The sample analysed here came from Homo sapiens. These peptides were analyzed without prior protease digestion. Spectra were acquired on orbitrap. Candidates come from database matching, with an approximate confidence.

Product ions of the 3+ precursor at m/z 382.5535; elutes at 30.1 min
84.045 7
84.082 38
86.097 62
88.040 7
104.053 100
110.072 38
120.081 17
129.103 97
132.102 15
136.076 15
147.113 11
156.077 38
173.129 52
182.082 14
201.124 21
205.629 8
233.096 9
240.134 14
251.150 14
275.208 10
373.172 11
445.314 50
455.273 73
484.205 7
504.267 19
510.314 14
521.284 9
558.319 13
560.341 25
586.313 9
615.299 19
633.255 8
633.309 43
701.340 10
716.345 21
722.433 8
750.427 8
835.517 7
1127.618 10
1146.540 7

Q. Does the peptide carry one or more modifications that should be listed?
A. No, there is none to report.

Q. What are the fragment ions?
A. 84.08 is immonium K-NH3, 86.10 is immonium L/I, 88.04 is immonium D, 104.05 is immonium M, 129.10 is y1-H2O, 147.11 is y1, 275.21 is y2, 445.31 is y4, 455.27 is b4, 558.32 is a5, 560.34 is y5, 586.31 is b5, 701.34 is b6

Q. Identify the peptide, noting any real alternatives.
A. {"LRANMDGLKK": "99%"}

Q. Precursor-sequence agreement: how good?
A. The error is 0.0 ppm, given a calculated m/z of 382.5535.